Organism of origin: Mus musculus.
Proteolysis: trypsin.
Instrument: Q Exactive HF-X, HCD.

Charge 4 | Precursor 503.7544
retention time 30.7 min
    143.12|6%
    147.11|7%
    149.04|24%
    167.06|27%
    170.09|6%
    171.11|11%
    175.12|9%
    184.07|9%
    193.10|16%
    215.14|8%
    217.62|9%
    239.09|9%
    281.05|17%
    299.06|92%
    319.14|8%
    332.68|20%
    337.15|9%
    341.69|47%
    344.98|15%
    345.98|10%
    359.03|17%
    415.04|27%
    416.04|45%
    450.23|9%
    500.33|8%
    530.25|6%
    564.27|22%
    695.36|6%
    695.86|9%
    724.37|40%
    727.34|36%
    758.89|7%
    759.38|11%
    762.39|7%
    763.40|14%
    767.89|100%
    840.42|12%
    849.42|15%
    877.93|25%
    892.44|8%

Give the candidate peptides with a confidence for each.
IGSGYSGTVRGHIYNSTSR, firm, 99%

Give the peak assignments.
767.89 (y14^2); 724.37 (y13^2); 727.34 (y6); 877.93 (y16^2); 564.27 (y5); 849.42 (y15^2); 840.42 (y7); 759.38 (y14-NH3^2); 171.11 (b2); 450.23 (y4); 175.12 (y1); 695.86 (y12^2); 758.89 (y14-H2O^2); 143.12 (a2)

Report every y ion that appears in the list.
y1, y4, y5, y6, y7, y12, y13, y14, y15 and y16.

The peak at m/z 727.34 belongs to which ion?
The peak at m/z 727.34 is assigned to y6, which represents the last 6 residues (YNSTSR), charge 1+.